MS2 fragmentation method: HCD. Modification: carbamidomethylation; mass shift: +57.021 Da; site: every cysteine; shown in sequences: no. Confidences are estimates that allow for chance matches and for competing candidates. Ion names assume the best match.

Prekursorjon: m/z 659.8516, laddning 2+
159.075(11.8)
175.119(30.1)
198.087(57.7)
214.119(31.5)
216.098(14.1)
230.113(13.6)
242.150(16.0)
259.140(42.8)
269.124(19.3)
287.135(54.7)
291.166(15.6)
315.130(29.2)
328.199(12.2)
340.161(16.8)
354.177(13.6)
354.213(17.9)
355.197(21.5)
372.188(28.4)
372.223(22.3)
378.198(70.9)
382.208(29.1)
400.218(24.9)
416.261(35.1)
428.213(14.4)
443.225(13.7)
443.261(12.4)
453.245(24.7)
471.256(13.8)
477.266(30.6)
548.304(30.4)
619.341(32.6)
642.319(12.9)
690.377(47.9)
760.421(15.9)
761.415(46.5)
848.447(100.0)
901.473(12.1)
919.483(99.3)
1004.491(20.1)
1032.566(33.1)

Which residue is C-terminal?
K = lysine.

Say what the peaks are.
291.166 -> y3 +GSK; 378.198 -> y4 +S; 477.266 -> y5 +V; 548.304 -> y6 +A; 619.341 -> y7 +A; 690.377 -> y8 +A; 761.415 -> y9 +A; 848.447 -> y10 +S; 919.483 -> y11 +A; 1032.566 -> y12 +L; 159.075 -> b2 +GT; 216.098 -> b3 +G; 287.135 -> b4 +A; 400.218 -> b5 +L; 471.256 -> b6 +A; 901.473 -> y11-H2O; 198.087 -> b3-H2O; 269.124 -> b4-H2O; 382.208 -> b5-H2O; 453.245 -> b6-H2O; 259.140 -> a4; 372.223 -> a5; 443.261 -> a6; 214.119 -> int. AAA; 230.113 -> int. TGA; 242.150 -> int. GAL

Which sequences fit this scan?
1) GTGALASAAAAVSGSK (99%)

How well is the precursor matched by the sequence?
The calculated m/z is 659.8517, so the error is -0.1 ppm.